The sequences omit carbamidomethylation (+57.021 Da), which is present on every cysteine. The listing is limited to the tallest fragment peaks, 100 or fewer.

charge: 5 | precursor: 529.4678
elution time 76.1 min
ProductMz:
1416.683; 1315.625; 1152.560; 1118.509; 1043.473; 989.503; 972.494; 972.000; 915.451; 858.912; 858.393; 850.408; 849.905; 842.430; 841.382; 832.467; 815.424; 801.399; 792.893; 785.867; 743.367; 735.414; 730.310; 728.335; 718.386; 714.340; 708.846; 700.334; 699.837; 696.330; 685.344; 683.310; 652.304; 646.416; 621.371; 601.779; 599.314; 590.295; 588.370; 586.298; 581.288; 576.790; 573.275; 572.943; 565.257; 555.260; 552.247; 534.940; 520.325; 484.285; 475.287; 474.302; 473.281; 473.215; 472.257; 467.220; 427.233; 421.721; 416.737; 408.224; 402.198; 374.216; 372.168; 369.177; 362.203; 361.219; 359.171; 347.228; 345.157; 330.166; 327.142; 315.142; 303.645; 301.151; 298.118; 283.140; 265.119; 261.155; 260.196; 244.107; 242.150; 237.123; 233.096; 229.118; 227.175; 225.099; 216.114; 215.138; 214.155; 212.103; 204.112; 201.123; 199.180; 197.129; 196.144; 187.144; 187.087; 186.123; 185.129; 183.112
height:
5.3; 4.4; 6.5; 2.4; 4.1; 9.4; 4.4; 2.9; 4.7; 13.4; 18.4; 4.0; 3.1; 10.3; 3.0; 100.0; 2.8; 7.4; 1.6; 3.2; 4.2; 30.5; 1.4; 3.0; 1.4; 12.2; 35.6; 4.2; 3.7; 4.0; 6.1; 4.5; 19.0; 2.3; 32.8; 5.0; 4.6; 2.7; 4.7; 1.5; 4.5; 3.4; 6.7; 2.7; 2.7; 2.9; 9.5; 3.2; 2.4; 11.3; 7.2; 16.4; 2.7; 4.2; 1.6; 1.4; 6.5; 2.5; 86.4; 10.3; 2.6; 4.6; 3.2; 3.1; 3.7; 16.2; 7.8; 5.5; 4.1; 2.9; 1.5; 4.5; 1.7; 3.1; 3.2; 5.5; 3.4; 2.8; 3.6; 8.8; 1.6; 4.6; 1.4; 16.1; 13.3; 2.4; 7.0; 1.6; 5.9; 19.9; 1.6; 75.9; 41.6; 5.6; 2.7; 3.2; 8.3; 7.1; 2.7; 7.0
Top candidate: DLTGWQIIDGKTYYFKDDHSIK 0.99
Modified residues: none | Calculated mass: 2642.3017 Da | Intensity explained: 33% | Backbone bonds with an ion: 17 of 21 | Measured neutral mass: 2642.303 Da | Residues whose order the peaks leave open: D1-L2, G4-W5, G10-K11, I21-K22
Matched peaks: 260.196 -> y2; 347.228 -> y3; 484.285 -> y4; 599.314 -> y5; 714.340 -> y6; 842.430 -> y7; 421.721 -> y7^2+; 989.503 -> y8; 1152.560 -> y9; 576.790 -> y9^2+; 1315.625 -> y10; 1416.683 -> y11; 708.846 -> y11^2+; 801.399 -> y13^2+; 858.912 -> y14^2+; 572.943 -> y14^3+; 915.451 -> y15^2+; 972.000 -> y16^2+; 229.118 -> b2; 330.166 -> b3; 573.275 -> b5; 696.330 -> y6-H2O; 972.494 -> y8-NH3; 699.837 -> y11-H2O^2+; 700.334 -> y11-NH3^2+; 792.893 -> y13-NH3^2+; 849.905 -> y14-H2O^2+; 850.408 -> y14-NH3^2+; 369.177 -> b4-H2O; 555.260 -> b5-H2O; 683.310 -> b6-H2O; 201.123 -> a2; 301.151 -> DGK internal; 327.142 -> TGW-H2O internal; 345.157 -> TGW internal; 372.168 -> GWQ internal; 402.198 -> DGKT internal; 473.215 -> TGWQ internal
Likely interfering peptide: LLPNFISVR [z=2] - 227.175 -> b2; 361.219 -> y3; 474.302 -> y4; 621.371 -> y5; 735.414 -> y6; 832.467 -> y7

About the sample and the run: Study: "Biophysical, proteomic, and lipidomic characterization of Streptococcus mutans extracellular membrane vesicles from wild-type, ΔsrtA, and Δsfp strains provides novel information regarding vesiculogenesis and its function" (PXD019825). Origin (species): Streptococcus mutans serotype C. The peptides come from proteins digested with trypsin. The measurements were made on Q Exactive HF.